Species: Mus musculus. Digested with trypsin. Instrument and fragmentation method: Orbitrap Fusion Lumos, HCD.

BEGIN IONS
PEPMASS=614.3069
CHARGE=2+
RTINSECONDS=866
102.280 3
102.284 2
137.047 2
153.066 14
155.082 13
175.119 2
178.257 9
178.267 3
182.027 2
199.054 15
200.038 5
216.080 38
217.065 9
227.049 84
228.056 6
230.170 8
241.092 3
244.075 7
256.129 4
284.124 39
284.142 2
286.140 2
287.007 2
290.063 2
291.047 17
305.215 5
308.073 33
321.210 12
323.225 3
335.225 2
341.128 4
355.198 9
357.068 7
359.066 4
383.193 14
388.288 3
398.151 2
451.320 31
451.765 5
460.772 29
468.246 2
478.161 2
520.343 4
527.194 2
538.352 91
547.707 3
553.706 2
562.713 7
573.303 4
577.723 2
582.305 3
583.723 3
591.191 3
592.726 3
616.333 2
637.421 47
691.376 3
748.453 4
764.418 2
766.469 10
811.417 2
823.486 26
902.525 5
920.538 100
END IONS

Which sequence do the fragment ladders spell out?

Precursor m/z = 614.3069, charge = 2+, neutral mass = 1226.599 Da.

With water plus a proton (19.018) as the starting point, the y ladder from the C-terminus reads:
y1 451.320: +432.302 = K(+304.21)
y2 538.352: +87.032 = S
y3 637.421: +99.069 = V
y4 766.469: +129.048 = E
y5 823.486: +57.017 = G
y6 920.538: +97.052 = P
MH+ minus the last y ion: 307.07 = a gap that may be C(+57.02) + M(+15.99) (this step gives no order)

Series: b; read from: N-terminus; start: a proton (1.007):
b2 308.073: +307.066 = a gap that may be C(+57.02) + M(+15.99) (this step gives no order)
b ion 591.191: +283.118 = a gap that may be P + W (this step gives no order)
Step from the last b ion to MH+ less water: 618.40 = an unresolved gap

Partial sequence: [307.066]PGEVSK[TMTpro].

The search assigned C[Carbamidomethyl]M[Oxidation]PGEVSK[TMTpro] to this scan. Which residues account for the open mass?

Gap 307.066 -> C[Carbamidomethyl]M[Oxidation] (307.066)
The peptide's calculated mass is 1226.596 Da.

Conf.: near certain, 99%
Fragment ions: 451.320: y1; 538.352: y2; 637.421: y3; 766.469: y4; 823.486: y5; 920.538: y6; 460.772: y6++; 308.073: b2; 591.191: b5; 520.343: y2-H2O; 748.453: y4-H2O; 902.525: y6-H2O; 451.765: y6-H2O++; 244.075: b2-CH4SO; 290.063: b2-H2O; 341.128: b3-CH4SO; 398.151: b4-CH4SO; 527.194: b5-CH4SO; 582.305: precursor-CH4SO++; 155.082: PG internal; 284.124: PGE internal; 286.140: GEV internal; 383.193: PGEV internal; 305.215: tag ion